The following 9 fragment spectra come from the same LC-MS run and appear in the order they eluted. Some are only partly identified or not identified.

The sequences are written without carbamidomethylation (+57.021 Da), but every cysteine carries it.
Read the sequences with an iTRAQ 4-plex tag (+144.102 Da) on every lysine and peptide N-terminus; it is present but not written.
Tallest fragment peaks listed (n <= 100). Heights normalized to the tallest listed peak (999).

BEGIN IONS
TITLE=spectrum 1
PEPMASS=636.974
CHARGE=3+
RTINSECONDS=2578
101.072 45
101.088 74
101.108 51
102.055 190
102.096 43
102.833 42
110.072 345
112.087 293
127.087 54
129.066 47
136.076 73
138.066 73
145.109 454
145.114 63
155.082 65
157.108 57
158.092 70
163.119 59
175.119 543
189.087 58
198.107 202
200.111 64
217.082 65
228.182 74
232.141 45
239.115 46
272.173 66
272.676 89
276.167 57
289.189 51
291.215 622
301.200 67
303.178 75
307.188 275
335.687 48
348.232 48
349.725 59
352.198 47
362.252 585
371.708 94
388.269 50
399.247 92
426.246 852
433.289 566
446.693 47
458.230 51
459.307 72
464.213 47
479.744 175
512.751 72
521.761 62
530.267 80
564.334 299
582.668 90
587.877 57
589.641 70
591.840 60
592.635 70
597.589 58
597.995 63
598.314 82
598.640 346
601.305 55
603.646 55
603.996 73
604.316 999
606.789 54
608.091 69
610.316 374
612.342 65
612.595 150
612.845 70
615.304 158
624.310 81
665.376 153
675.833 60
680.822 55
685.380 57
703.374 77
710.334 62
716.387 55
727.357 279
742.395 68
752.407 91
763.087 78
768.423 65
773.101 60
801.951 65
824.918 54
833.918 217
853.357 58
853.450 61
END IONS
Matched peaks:
- 291.22: y1
- 362.25: y2
- 433.29: y3
- 564.33: y4
- 665.38: y5
- 752.41: y6
- 853.45: y7
- 272.68: b3++
- 464.21: b6++
- 307.19: b4-H3PO4++
- 371.71: b5-H3PO4++
- 479.74: b7-H3PO4++
- 530.27: b8-H3PO4++
- 624.31: b10-H3PO4++
- 604.32: prec-H3PO4+++
- 102.06: imm E
- 112.09: imm R-NH3
- 145.11: intact tag
Interpretation: RSRS[Phospho]ESETSTMAAK, probability 95%

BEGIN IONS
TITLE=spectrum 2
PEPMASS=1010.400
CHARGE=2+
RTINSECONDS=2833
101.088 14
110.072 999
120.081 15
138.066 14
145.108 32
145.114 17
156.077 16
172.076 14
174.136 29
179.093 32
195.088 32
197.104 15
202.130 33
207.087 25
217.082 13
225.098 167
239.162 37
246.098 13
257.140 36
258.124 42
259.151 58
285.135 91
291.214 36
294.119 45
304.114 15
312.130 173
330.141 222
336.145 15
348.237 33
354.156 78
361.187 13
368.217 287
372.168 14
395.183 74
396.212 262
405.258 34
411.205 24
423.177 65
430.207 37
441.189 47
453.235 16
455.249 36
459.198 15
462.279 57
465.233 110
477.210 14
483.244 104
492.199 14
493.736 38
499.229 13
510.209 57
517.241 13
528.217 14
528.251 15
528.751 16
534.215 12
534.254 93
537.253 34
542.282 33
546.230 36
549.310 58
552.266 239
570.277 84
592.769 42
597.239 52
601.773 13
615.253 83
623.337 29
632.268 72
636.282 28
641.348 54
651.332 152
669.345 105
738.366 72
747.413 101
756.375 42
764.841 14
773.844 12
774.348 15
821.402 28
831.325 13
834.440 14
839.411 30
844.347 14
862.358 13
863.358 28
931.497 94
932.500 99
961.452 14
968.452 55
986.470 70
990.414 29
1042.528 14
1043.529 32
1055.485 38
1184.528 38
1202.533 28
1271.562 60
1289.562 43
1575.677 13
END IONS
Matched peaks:
- 330.14: y3
- 477.21: y4
- 202.13: b1
- 259.15: b2
- 396.21: b3
- 483.24: b4
- 570.28: b5
- 669.35: b6
- 756.38: b7
- 986.47: b9
- 493.74: b9++
- 537.25: b10++
- 1202.53: b11
- 601.77: b11++
- 1289.56: b12
- 312.13: y3-H2O
- 459.20: y4-H2O
- 546.23: y5-H3PO4
- 465.23: b4-H2O
- 552.27: b5-H2O
- 651.33: b6-H2O
- 738.37: b7-H2O
- 839.41: b8-H2O
- 968.45: b9-H2O
- 1055.49: b10-H2O
- 528.25: b10-H2O++
- 1184.53: b11-H2O
- 592.77: b11-H2O++
- 1271.56: b12-H2O
- 636.28: b12-H2O++
- 174.14: a1
- 368.22: a3
- 455.25: a4
- 542.28: a5
- 641.35: a6
- 195.09: int(GH)
- 197.10: int(HS-CO)
- 207.09: int(HS-H2O)
- 217.08: int(ES)
- 225.10: int(HS)
- 257.14: int(FH-CO)
- 285.14: int(FH)
- 304.11: int(SES)
- 354.16: int(FHS-H2O)
- 372.17: int(FHS)
- 110.07: imm H
- 120.08: imm F
- 145.11: intact tag
- 528.75: b10-H2O++ isotope
Interpretation: GGHSSVSTESESSS[Phospho]FHSS, probability 35%; else GGHSSVSTESES[Phospho]SSFHSS, probability 30%; else GGHSSVSTESESS[Phospho]SFHSS, probability 15%; else other, probability 20%
The doubt is over which residue is modified.

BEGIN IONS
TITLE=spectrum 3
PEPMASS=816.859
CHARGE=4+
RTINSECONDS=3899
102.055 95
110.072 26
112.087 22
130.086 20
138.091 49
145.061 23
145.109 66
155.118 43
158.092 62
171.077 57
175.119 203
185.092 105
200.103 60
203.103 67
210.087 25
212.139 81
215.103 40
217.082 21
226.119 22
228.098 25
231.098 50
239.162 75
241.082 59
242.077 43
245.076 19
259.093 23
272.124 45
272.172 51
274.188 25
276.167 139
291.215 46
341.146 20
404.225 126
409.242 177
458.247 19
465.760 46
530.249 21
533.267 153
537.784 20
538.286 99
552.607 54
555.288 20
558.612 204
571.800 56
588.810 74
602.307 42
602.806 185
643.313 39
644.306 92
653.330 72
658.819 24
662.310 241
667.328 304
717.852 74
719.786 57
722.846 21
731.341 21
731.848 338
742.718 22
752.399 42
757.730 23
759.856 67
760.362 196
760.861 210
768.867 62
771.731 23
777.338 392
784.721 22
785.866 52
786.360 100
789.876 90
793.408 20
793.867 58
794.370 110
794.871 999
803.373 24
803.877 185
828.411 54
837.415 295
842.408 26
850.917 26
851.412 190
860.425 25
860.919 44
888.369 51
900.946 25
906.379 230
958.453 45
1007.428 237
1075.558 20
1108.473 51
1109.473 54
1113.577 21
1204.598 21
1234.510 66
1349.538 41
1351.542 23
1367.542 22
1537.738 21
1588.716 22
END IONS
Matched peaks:
- 175.12: y1
- 276.17: y2
- 404.23: y3
- 533.27: y4
- 662.31: y5
- 777.34: y6
- 906.38: y7
- 1007.43: y8
- 1108.47: y9
- 409.24: b4++
- 1075.56: b6
- 538.29: b6++
- 1204.60: b7
- 602.81: b7++
- 667.33: b8++
- 731.85: b9++
- 760.36: b10++
- 158.09: y1-NH3
- 644.31: y5-H2O
- 888.37: y7-H2O
- 1234.51: y11-H2O
- 1349.54: y12-NH3
- 658.82: b8-NH3++
- 722.85: b9-H2O++
- 794.87: b11-H3PO4++
- 851.41: b12-H3PO4++
- 900.95: b13-H3PO4++
- 145.06: int(GS)
- 185.09: int(TT-H2O)
- 203.10: int(TT)
- 217.08: int(ED-CO)
- 231.10: int(TE)
- 241.08: int(EE-H2O)
- 245.08: int(ED)
- 259.09: int(EE)
- 102.06: imm E
- 112.09: imm R-NH3
- 145.11: intact tag
- 760.86: b10++ isotope
- 1109.47: y9 isotope
Interpretation: KREDEEEEEGS[Phospho]IVNGSTTEDEEQTR, probability 85%; else KREDEEEEEGSIVNGS[Phospho]TTEDEEQTR, probability 15%
The doubt is over which residue is modified.

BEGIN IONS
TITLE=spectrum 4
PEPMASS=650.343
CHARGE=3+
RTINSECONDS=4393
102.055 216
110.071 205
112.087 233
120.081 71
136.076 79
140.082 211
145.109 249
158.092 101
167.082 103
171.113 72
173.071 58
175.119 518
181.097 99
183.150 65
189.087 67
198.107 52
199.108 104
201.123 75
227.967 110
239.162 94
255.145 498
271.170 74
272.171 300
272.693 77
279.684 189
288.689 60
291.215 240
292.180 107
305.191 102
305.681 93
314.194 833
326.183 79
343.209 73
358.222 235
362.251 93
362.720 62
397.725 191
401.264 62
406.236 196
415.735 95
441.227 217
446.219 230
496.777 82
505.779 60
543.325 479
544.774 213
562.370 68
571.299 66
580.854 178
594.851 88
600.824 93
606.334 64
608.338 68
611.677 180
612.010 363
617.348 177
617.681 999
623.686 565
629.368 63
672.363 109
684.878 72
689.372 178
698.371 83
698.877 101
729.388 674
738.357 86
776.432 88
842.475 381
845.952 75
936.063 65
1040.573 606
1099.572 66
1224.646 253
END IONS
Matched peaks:
- 175.12: y1
- 272.17: y2
- 343.21: y3
- 543.33: y5
- 672.36: y6
- 729.39: y7
- 842.48: y8
- 1040.57: y10
- 1224.65: y12
- 279.68: b3++
- 158.09: y1-NH3
- 255.15: y2-NH3
- 326.18: y3-NH3
- 271.17: b3-NH3++
- 314.19: b4-H3PO4++
- 362.72: b5-H3PO4++
- 406.24: b6-H3PO4++
- 446.22: b6-H2O++
- 698.37: b12-H3PO4++
- 738.36: b12-H2O++
- 617.68: prec-H3PO4+++
- 171.11: int(LG)
- 181.10: int(PT-H2O)
- 199.11: int(PT)
- 201.12: int(SL)
- 102.06: imm E
- 112.09: imm R-NH3
- 145.11: intact tag
- 698.88: b12-H3PO4++ isotope
Interpretation: RTRS[Phospho]PSPTLGESLAPR, probability 99%

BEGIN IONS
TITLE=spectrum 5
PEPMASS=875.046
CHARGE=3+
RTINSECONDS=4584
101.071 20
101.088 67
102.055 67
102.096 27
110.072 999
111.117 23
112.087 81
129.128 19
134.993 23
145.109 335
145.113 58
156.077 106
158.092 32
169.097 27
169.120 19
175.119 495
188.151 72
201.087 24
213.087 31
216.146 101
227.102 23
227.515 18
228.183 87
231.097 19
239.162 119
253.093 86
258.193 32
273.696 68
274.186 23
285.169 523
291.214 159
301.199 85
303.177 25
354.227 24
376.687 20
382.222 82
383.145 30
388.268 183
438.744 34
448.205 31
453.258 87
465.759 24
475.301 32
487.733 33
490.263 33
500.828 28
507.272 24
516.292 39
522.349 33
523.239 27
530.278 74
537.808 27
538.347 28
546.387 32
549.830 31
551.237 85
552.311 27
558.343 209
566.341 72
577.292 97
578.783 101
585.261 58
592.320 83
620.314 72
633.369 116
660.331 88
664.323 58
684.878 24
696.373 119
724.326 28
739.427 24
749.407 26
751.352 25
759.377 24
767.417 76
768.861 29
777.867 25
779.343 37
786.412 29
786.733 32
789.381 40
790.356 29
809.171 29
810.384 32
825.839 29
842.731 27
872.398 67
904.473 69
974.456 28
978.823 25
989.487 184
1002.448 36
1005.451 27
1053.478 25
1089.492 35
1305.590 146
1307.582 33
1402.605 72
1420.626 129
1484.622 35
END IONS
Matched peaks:
- 175.12: y1
- 490.26: y4
- 577.29: y5
- 724.33: y6
- 1053.48: y9
- 1484.62: y14
- 216.15: b1
- 383.15: b2
- 551.24: b4
- 664.32: b5
- 1002.45: b9
- 158.09: y1-NH3
- 660.33: y6-CH4SO
- 989.49: y9-CH4SO
- 1305.59: y13-CH4SO
- 1420.63: y14-CH4SO
- 285.17: b2-H3PO4
- 382.22: b3-H3PO4
- 453.26: b4-H3PO4
- 566.34: b5-H3PO4
- 790.36: b7-H2O
- 767.42: b8-H3PO4
- 904.47: b9-H3PO4
- 578.78: b11-H3PO4++
- 188.15: a1
- 523.24: a4
- 974.46: a9
- 169.10: int(PA)
- 253.09: int(HD)
- 102.06: imm E
- 110.07: imm H
- 112.09: imm R-NH3
- 145.11: intact tag
Interpretation: AS[Phospho]PALGSGHHDGSGDSLEM[Oxidation]SSLDR, probability 99%

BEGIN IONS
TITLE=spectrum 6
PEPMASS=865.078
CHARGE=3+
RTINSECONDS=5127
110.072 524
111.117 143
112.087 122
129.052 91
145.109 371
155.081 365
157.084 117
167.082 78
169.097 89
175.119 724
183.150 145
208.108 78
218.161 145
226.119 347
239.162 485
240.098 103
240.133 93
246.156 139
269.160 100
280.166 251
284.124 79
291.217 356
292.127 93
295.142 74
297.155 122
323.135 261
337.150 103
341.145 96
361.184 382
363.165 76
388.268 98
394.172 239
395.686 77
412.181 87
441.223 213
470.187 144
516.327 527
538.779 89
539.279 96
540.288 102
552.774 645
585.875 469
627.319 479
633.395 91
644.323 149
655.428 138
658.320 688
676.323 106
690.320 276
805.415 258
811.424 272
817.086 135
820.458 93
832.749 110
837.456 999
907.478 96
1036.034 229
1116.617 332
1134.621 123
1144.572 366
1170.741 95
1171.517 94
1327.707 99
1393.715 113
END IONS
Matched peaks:
- 175.12: y1
- 441.22: y3
- 540.29: y4
- 627.32: y5
- 837.46: y7
- 246.16: b1
- 361.18: b2
- 552.77: b9++
- 690.32: b11++
- 1116.62: y10-H3PO4
- 218.16: a1
- 110.07: imm H
- 112.09: imm R-NH3
- 145.11: intact tag
Interpretation: TDSGSLRQDM[Oxidation]QPLS[Phospho]PISVHER, probability 90%

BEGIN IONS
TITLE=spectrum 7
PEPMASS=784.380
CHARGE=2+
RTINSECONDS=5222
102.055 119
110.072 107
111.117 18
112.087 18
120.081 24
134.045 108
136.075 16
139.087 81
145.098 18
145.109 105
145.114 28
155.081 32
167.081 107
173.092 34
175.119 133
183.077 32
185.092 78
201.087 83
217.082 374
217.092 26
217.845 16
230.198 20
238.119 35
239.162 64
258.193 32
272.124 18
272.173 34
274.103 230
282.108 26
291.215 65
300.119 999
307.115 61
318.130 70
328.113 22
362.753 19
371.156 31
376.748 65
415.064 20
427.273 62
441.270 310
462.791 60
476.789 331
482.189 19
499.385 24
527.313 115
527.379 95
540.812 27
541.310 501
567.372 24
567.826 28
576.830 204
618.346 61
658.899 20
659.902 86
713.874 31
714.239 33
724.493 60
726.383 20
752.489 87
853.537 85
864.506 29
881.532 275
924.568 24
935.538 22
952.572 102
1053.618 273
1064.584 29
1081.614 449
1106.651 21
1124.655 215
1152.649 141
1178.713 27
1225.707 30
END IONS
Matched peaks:
- 134.05: y1
- 258.19: b1
- 527.38: b3
- 752.49: b6
- 376.75: b6++
- 881.53: b7
- 441.27: b7++
- 952.57: b8
- 476.79: b8++
- 1081.61: b9
- 541.31: b9++
- 1152.65: b10
- 576.83: b10++
- 217.08: y2-H3PO4
- 318.13: y3-H3PO4
- 567.37: b4-NH3
- 864.51: b7-NH3
- 935.54: b8-NH3
- 1064.58: b9-NH3
- 567.83: b10-H2O++
- 618.35: b11-H2O++
- 230.20: a1
- 499.39: a3
- 724.49: a6
- 853.54: a7
- 1053.62: a9
- 1124.66: a10
- 145.10: int(AT-CO)
- 155.08: int(GP)
- 173.09: int(AT)
- 183.08: int(AE-H2O)
- 201.09: int(AE)
- 272.12: int(AEA)
- 102.06: imm E
- 112.09: imm R-NH3
- 145.11: intact tag
Interpretation: LIRGPAEAEATT[Phospho]D, probability 60%; else LIRGPAEAEAT[Phospho]TD, probability 40%
The doubt is over which residue is modified.

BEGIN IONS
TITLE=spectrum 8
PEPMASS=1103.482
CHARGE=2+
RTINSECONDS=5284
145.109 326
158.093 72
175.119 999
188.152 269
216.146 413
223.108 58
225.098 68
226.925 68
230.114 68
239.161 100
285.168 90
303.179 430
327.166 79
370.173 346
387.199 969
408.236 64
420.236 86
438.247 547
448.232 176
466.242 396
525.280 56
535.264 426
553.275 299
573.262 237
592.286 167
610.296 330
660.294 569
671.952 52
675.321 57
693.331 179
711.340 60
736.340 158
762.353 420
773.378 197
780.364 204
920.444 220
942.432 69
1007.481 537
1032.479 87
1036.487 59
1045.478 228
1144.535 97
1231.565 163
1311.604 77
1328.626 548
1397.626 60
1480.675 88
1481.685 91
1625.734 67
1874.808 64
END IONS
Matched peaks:
- 175.12: y1
- 387.20: y3
- 573.26: y5
- 660.29: y6
- 773.38: y7
- 920.44: y8
- 1007.48: y9
- 1144.54: y10
- 1231.57: y11
- 1328.63: y12
- 216.15: b1
- 303.18: b2
- 466.24: b3
- 553.28: b4
- 610.30: b5
- 711.34: b6
- 158.09: y1-NH3
- 370.17: y3-NH3
- 1311.60: y12-NH3
- 285.17: b2-H2O
- 448.23: b3-H2O
- 535.26: b4-H2O
- 592.29: b5-H2O
- 693.33: b6-H2O
- 780.36: b7-H3PO4
- 188.15: a1
- 438.25: a3
- 525.28: a4
- 225.10: int(SH)
- 145.11: intact tag
Interpretation: ASYSGTS[Phospho]PSHSFISGEPDR, probability 98%

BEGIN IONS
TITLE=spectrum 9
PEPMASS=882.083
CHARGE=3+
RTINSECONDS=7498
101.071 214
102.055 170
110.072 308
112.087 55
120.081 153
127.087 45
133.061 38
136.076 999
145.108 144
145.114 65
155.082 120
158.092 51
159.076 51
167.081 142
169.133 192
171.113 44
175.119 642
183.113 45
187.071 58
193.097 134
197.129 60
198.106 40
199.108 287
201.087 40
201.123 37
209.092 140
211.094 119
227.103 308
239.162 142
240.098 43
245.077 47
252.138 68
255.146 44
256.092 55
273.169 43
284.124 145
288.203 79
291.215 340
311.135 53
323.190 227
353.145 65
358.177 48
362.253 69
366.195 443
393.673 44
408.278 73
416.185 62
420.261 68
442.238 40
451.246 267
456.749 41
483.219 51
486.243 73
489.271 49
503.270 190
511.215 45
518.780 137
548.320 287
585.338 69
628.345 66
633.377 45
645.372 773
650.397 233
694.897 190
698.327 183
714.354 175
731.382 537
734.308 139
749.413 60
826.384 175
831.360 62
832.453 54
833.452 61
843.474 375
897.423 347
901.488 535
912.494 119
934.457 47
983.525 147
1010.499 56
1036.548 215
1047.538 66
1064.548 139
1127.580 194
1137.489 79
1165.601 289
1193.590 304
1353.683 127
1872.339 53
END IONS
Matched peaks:
- 175.12: y1
- 288.20: y2
- 548.32: y4
- 645.37: y5
- 323.19: y5++
- 843.47: y7
- 503.27: b3
- 252.14: b3++
- 731.38: b5
- 366.20: b5++
- 901.49: b7
- 451.25: b7++
- 1064.55: b8
- 1193.59: b9
- 158.09: y1-NH3
- 628.35: y5-NH3
- 912.49: y8-H3PO4
- 456.75: y8-H3PO4++
- 983.53: y9-H3PO4
- 1127.58: y11-H3PO4
- 1353.68: y13-H3PO4
- 486.24: b3-NH3
- 714.35: b5-NH3
- 442.24: b7-H2O++
- 1165.60: a9
- 159.08: int(SA)
- 171.11: int(LG)
- 187.07: int(EG)
- 199.11: int(PT)
- 209.09: int(EP-H2O)
- 227.10: int(EP)
- 284.12: int(PEG)
- 358.18: int(PPY)
- 102.06: imm E
- 112.09: imm R-NH3
- 136.08: imm Y
- 145.11: intact tag
Interpretation: RSDLDLGYEPEGSAS[Phospho]PTPPYLR, probability 95%

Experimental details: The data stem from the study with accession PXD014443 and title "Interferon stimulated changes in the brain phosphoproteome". Source species: Mus musculus. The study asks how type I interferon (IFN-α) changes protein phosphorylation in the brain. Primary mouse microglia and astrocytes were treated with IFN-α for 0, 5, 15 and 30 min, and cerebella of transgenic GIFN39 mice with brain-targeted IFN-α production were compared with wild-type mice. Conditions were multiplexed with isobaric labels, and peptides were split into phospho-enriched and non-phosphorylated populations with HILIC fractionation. Sample details: material: primary astrocytes; extract: singly phosphorylated peptides; fraction: 2. Protease: trypsin. The instrument in this experiment was Q Exactive.